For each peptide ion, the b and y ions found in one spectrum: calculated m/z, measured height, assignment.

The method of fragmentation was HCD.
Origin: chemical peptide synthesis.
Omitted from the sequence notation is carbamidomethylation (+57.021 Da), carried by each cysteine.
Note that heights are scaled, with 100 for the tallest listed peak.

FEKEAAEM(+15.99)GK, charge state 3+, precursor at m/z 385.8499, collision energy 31
Masse 147.113, Int. 39 y(1)+;
Masse 204.134, Int. 67 y(2)+;
Masse 267.632, Int. 9 b(4)++;
Masse 276.128, Int. 9 y(5)++;
Masse 277.118, Int. 30 b(2)+;
Masse 303.150, Int. 10 b(5)++;
Masse 338.669, Int. 4 b(6)++;
Masse 351.170, Int. 100 y(3)+;
Masse 405.213, Int. 9 b(3)+;
Masse 440.216, Int. 78 y(8)++;
Masse 480.212, Int. 87 y(4)+;
Masse 504.737, Int. 22 y(9)++;
Masse 534.256, Int. 33 b(4)+;
Masse 551.249, Int. 73 y(5)+;
Masse 605.293, Int. 32 b(5)+;
Masse 622.286, Int. 67 y(6)+;
Masse 676.330, Int. 11 b(6)+;
Masse 751.329, Int. 64 y(7)+

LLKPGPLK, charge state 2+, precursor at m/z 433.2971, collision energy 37
Masse 147.113, Int. 17 y(1)+;
Masse 227.175, Int. 4 b(2)+;
Masse 256.166, Int. 2 y(5)++;
Masse 260.197, Int. 5 y(2)+;
Masse 303.702, Int. 2 b(6)++;
Masse 320.213, Int. 2 y(6)++;
Masse 357.250, Int. 25 y(3)+;
Masse 414.271, Int. 32 y(4)+;
Masse 509.345, Int. 3 b(5)+;
Masse 511.324, Int. 100 y(5)+;
Masse 639.419, Int. 30 y(6)+;
Masse 752.503, Int. 8 y(7)+

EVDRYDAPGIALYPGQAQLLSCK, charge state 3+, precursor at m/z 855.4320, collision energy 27
Masse 147.113, Int. 2 y(1)+;
Masse 307.143, Int. 3 y(2)+;
Masse 394.175, Int. 13 y(3)+;
Masse 502.228, Int. 7 b(9)++;
Masse 507.260, Int. 5 y(4)+;
Masse 551.290, Int. 60 y(10)++;
Masse 558.770, Int. 29 b(10)++;
Masse 594.288, Int. 62 b(11)++;
Masse 620.344, Int. 3 y(5)+;
Masse 632.821, Int. 16 y(11)++;
Masse 650.830, Int. 12 b(12)++;
Masse 732.362, Int. 5 b(13)++;
Masse 748.402, Int. 3 y(6)+;
Masse 778.337, Int. 4 b(6)+;
Masse 819.439, Int. 5 y(7)+;
Masse 849.374, Int. 11 b(7)+;
Masse 947.498, Int. 2 y(8)+;
Masse 1003.448, Int. 11 b(9)+;
Masse 1029.518, Int. 1 b(19)++;
Masse 1101.572, Int. 100 y(10)+;
Masse 1116.532, Int. 7 b(10)+;
Masse 1187.569, Int. 24 b(11)+;
Masse 1264.635, Int. 14 y(11)+;
Masse 1300.653, Int. 21 b(12)+;
Masse 1377.719, Int. 3 y(12)+;
Masse 1448.757, Int. 2 y(13)+;
Masse 1463.717, Int. 19 b(13)+

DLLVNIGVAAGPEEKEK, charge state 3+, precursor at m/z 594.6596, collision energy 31
Masse 147.113, Int. 5 y(1)+;
Masse 229.118, Int. 100 b(2)+;
Masse 276.155, Int. 2 y(2)+;
Masse 342.202, Int. 40 b(3)+;
Masse 380.198, Int. 4 y(6)++;
Masse 404.250, Int. 7 y(3)+;
Masse 408.709, Int. 3 y(7)++;
Masse 441.271, Int. 5 b(4)+;
Masse 444.227, Int. 4 y(8)++;
Masse 479.746, Int. 7 y(9)++;
Masse 529.280, Int. 2 y(10)++;
Masse 533.293, Int. 6 y(4)+;
Masse 555.314, Int. 2 b(5)+;
Masse 557.791, Int. 26 y(11)++;
Masse 614.333, Int. 19 y(12)++;
Masse 662.336, Int. 1 y(5)+;
Masse 668.398, Int. 2 b(6)+;
Masse 671.354, Int. 59 y(13)++;
Masse 720.888, Int. 68 y(14)++;
Masse 759.388, Int. 17 y(6)+;
Masse 777.430, Int. 55 y(15)++;
Masse 816.410, Int. 46 y(7)+;
Masse 887.447, Int. 36 y(8)+;
Masse 958.484, Int. 61 y(9)+;
Masse 1057.552, Int. 13 y(10)+;
Masse 1114.574, Int. 60 y(11)+;
Masse 1227.658, Int. 8 y(12)+;
Masse 1341.701, Int. 2 y(13)+

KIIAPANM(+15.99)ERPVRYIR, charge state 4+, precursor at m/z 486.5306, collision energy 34
Masse 175.119, Int. 11 y(1)+;
Masse 242.186, Int. 9 b(2)+;
Masse 288.203, Int. 2 y(2)+;
Masse 355.270, Int. 2 b(3)+;
Masse 402.248, Int. 5 y(6)++;
Masse 426.307, Int. 5 b(4)+;
Masse 451.266, Int. 2 y(3)+;
Masse 474.254, Int. 2 y(11)+++;
Masse 480.299, Int. 12 y(7)++;
Masse 506.605, Int. 100 y(12)+++;
Masse 530.284, Int. 62 y(13)+++;
Masse 567.979, Int. 62 y(14)+++;
Masse 605.673, Int. 15 y(15)+++;
Masse 675.359, Int. 1 y(10)++;
Masse 710.878, Int. 6 y(11)++;
Masse 759.404, Int. 48 y(12)++;
Masse 794.922, Int. 26 y(13)++;
Masse 851.464, Int. 2 y(14)++

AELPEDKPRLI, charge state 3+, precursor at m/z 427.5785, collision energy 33
Masse 132.102, Int. 1 y(1)+;
Masse 201.087, Int. 27 b(2)+;
Masse 313.721, Int. 1 y(5)++;
Masse 371.235, Int. 3 y(6)++;
Masse 401.287, Int. 2 y(3)+;
Masse 435.756, Int. 4 y(7)++;
Masse 484.282, Int. 100 y(8)++;
Masse 498.340, Int. 39 y(4)+;
Masse 540.824, Int. 10 y(9)++;
Masse 626.435, Int. 24 y(5)+;
Masse 741.462, Int. 26 y(6)+;
Masse 870.504, Int. 22 y(7)+;
Masse 967.557, Int. 14 y(8)+

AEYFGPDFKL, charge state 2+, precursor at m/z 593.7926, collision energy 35
Masse 132.102, Int. 5 y(1)+;
Masse 201.087, Int. 97 b(2)+;
Masse 260.197, Int. 36 y(2)+;
Masse 310.176, Int. 4 y(5)++;
Masse 364.150, Int. 28 b(3)+;
Masse 407.265, Int. 32 y(3)+;
Masse 412.221, Int. 2 y(7)++;
Masse 522.292, Int. 5 y(4)+;
Masse 619.345, Int. 34 y(5)+;
Masse 676.366, Int. 100 y(6)+;
Masse 823.435, Int. 62 y(7)+;
Masse 986.498, Int. 47 y(8)+;
Masse 1115.541, Int. 3 y(9)+

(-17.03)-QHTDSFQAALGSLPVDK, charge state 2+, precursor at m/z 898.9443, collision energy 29
Masse 147.113, Int. 6 y(1)+;
Masse 249.098, Int. 24 b(2)+;
Masse 262.140, Int. 21 y(2)+;
Masse 350.146, Int. 18 b(3)+;
Masse 361.208, Int. 4 y(3)+;
Masse 458.261, Int. 100 y(4)+;
Masse 465.173, Int. 27 b(4)+;
Masse 485.207, Int. 1 b(9)++;
Masse 552.205, Int. 24 b(5)+;
Masse 571.345, Int. 10 y(5)+;
Masse 623.346, Int. 1 y(12)++;
Masse 658.377, Int. 6 y(6)+;
Masse 699.273, Int. 6 b(6)+;
Masse 715.398, Int. 30 y(7)+;
Masse 827.332, Int. 26 b(7)+;
Masse 828.483, Int. 17 y(8)+;
Masse 898.369, Int. 26 b(8)+;
Masse 969.406, Int. 24 b(9)+;
Masse 970.557, Int. 21 y(10)+;
Masse 1082.490, Int. 10 b(10)+;
Masse 1098.615, Int. 13 y(11)+;
Masse 1139.512, Int. 5 b(11)+;
Masse 1226.544, Int. 3 b(12)+;
Masse 1245.684, Int. 8 y(12)+;
Masse 1332.716, Int. 5 y(13)+;
Masse 1339.628, Int. 2 b(13)+;
Masse 1447.743, Int. 4 y(14)+;
Masse 1548.790, Int. 4 y(15)+

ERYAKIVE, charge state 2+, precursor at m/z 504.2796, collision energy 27
Masse 148.060, Int. 25 y(1)+;
Masse 247.129, Int. 86 y(2)+;
Masse 286.151, Int. 6 b(2)+;
Masse 324.677, Int. 4 b(5)++;
Masse 360.213, Int. 8 y(3)+;
Masse 381.219, Int. 40 b(6)++;
Masse 430.753, Int. 100 b(7)++;
Masse 439.758, Int. 28 y(7)++;
Masse 488.308, Int. 2 y(4)+;
Masse 520.251, Int. 11 b(4)+;
Masse 648.346, Int. 82 b(5)+;
Masse 722.408, Int. 2 y(6)+;
Masse 761.430, Int. 84 b(6)+;
Masse 860.499, Int. 13 b(7)+

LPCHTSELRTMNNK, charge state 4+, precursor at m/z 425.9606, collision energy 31
Masse 131.081, Int. 2 y(2)++;
Masse 147.113, Int. 27 y(1)+;
Masse 211.144, Int. 3 b(2)+;
Masse 261.156, Int. 9 y(2)+;
Masse 375.199, Int. 4 y(3)+;
Masse 438.740, Int. 45 y(7)++;
Masse 444.223, Int. 12 y(11)+++;
Masse 480.896, Int. 1 b(12)+++;
Masse 497.566, Int. 30 y(12)+++;
Masse 503.261, Int. 8 y(8)++;
Masse 506.239, Int. 2 y(4)+;
Masse 508.234, Int. 4 b(4)+;
Masse 518.910, Int. 3 b(13)+++;
Masse 529.917, Int. 100 y(13)+++;
Masse 546.777, Int. 27 y(9)++;
Masse 547.774, Int. 5 b(9)++;
Masse 597.301, Int. 41 y(10)++;
Masse 598.298, Int. 9 b(10)++;
Masse 607.287, Int. 11 y(5)+;
Masse 609.281, Int. 5 b(5)+;
Masse 665.830, Int. 64 y(11)++;
Masse 745.846, Int. 34 y(12)++;
Masse 763.388, Int. 4 y(6)+;
Masse 876.472, Int. 6 y(7)+;
Masse 1005.515, Int. 2 y(8)+;
Masse 1092.547, Int. 11 y(9)+;
Masse 1193.594, Int. 11 y(10)+

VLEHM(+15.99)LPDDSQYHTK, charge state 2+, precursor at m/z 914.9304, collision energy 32
Masse 213.160, Int. 10 b(2)+;
Masse 248.160, Int. 14 y(2)+;
Masse 342.202, Int. 3 b(3)+;
Masse 385.219, Int. 35 y(3)+;
Masse 479.261, Int. 35 b(4)+;
Masse 545.744, Int. 3 y(9)++;
Masse 548.283, Int. 13 y(4)+;
Masse 577.263, Int. 2 b(10)++;
Masse 626.297, Int. 45 b(5)+;
Masse 641.293, Int. 5 b(11)++;
Masse 739.381, Int. 34 b(6)+;
Masse 744.333, Int. 25 y(12)++;
Masse 763.373, Int. 23 y(6)+;
Masse 791.354, Int. 10 b(13)++;
Masse 808.854, Int. 7 y(13)++;
Masse 841.878, Int. 6 b(14)++;
Masse 865.396, Int. 7 y(14)++;
Masse 878.400, Int. 13 y(7)+;
Masse 951.460, Int. 3 b(8)+;
Masse 993.427, Int. 5 y(8)+;
Masse 1066.487, Int. 7 b(9)+;
Masse 1090.480, Int. 100 y(9)+;
Masse 1153.519, Int. 7 b(10)+;
Masse 1203.564, Int. 32 y(10)+;
Masse 1281.578, Int. 9 b(11)+;
Masse 1350.599, Int. 14 y(11)+;
Masse 1444.641, Int. 7 b(12)+